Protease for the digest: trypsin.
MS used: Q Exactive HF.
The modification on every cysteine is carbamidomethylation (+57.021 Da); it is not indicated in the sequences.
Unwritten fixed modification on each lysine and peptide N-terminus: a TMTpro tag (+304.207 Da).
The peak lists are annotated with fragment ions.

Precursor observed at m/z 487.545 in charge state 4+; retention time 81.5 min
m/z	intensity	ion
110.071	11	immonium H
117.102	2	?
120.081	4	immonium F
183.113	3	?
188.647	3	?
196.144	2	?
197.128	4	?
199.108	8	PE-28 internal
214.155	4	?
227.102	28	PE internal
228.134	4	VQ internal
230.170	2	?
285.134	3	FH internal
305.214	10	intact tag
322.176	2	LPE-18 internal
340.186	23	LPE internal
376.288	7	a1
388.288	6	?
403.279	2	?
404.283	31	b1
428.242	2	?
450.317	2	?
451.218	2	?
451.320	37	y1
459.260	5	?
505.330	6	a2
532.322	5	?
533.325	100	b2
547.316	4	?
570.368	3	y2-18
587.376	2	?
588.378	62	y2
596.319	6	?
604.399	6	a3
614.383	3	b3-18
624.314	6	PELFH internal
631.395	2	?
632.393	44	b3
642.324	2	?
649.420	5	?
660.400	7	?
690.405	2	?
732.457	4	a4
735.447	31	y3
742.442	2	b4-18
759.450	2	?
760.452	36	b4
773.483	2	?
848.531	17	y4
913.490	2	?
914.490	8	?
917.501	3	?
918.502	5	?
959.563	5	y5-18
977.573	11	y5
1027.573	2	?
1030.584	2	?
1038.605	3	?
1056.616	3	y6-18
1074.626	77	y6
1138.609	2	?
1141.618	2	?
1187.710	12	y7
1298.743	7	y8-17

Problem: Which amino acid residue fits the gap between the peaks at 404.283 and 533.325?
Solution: The peaks are 129.042 apart, matching glutamate (E) with residue mass 129.043.

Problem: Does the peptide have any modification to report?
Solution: No, none to report.

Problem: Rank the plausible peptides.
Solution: {"VEVQLPELFHK": 0.99}

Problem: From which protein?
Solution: Voltage-gated potassium channel subunit beta-2 (Kcnab2, P62483), residues 225 to 235.

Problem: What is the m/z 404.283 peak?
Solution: m/z 404.283: b1, the first residue (V), charge 1+.

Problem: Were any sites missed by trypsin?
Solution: Missed cleavages: none.

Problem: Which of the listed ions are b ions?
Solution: b1, b2, b3 and b4.